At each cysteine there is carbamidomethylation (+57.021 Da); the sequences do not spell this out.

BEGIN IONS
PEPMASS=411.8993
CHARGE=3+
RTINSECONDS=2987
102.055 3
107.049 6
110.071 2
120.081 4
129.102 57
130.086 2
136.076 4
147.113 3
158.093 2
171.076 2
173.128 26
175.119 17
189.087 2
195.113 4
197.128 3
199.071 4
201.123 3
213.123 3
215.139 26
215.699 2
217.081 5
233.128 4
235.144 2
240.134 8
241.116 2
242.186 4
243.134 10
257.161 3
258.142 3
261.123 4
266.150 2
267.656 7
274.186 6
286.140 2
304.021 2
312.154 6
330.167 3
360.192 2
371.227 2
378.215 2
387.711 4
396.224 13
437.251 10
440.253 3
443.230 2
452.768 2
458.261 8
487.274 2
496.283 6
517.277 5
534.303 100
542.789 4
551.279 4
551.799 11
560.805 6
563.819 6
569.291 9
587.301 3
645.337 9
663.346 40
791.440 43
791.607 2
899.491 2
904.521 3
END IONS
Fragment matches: {"imm(E)": 102.055, "imm(Y)": 136.076, "y1-NH3": 158.093, "int. SI-CO": 173.128, "y1": 175.119, "int. ES-CO": 189.087, "int. ES-H2O": 199.071, "int. SI": 201.123, "a2": 215.139, "int. ES": 217.081, "int. PY-CO": 233.128, "int. KE-H2O": 240.134, "int. IK": 242.186, "b2": 243.134, "y2-NH3": 257.161, "int. KE": 258.142, "int. PY": 261.123, "y4^2+": 267.656, "y2": 274.186, "b3-H2O": 312.154, "b3": 330.167, "int. PYV": 360.192, "int. IKE": 371.227, "y6-NH3^2+": 387.711, "y6^2+": 396.224, "y3": 437.251, "y7^2+": 452.768, "int. ESIK": 458.261, "y8-H2O^2+": 487.274, "y8^2+": 496.283, "y4-NH3": 517.277, "y4": 534.303, "y9-H2O^2+": 551.799, "y9^2+": 560.805, "y5-H2O": 645.337, "y5": 663.346, "y6": 791.440, "y7": 904.521}
Best candidate: IESIKEPYVR [99%]
Modified residues: none
Chemical formula: C56H92N14O17
Theoretical neutral mass: 1232.6765 Da
Error: -0.3 ppm
Intensity explained: 76%
Cleavages seen: 9 of 9
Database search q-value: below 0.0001

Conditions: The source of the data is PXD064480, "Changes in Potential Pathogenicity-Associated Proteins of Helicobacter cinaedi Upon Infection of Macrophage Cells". Taxon: Helicobacter cinaedi CCUG 18818 = ATCC BAA-847. Sample conditions: strain: ATCC BAA-847. For digestion, trypsin was used. Acquisition instrument: Q Exactive HF.